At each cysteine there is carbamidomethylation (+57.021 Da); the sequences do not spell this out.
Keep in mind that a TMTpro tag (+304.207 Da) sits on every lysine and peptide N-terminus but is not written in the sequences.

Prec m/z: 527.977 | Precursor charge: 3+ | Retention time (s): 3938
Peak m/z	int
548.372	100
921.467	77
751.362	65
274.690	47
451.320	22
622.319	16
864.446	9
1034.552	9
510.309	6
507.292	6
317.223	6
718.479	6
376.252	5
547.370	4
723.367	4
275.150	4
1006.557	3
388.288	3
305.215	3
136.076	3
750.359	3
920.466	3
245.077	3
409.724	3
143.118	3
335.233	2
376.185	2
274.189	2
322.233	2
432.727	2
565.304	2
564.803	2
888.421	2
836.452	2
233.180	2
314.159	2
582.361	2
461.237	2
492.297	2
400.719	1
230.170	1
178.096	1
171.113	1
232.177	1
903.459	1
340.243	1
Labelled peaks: y2 = 548.372 | b6 = 921.467 | b4 = 751.362 | y2 2+ = 274.690 | y1 = 451.320 | b3 = 622.319 | b5 = 864.446 | b7 = 1034.552 | b2 = 507.292 | y4 = 718.479 | b1 = 376.252 | a4 = 723.367 | a7 = 1006.557 | tag ion = 305.215 | int(DE) = 245.077 | int(IG-CO) = 143.118 | a5 = 836.452 | int(IG) = 171.113 | b6-H2O = 903.459
Peptide call: AMDEIGLPK - 99%
Chemical formula: C58[13C]14H122N12[15N]4O20S | Monoisotopic mass: 1580.9093 Da | Backbone bonds with an ion: 8 of 8 | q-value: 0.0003 | Termini: one end was not made by the enzyme | Stretches of unproven order: none

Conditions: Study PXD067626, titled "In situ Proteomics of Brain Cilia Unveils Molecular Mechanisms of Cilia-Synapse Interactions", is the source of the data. The material is from Mus musculus. Conditions of this sample: extract: streptavidin-enriched biotinylated proteins; fraction: fraction 5. Peptides were produced with trypsin as the protease. The technique used to fragment the peptides was HCD.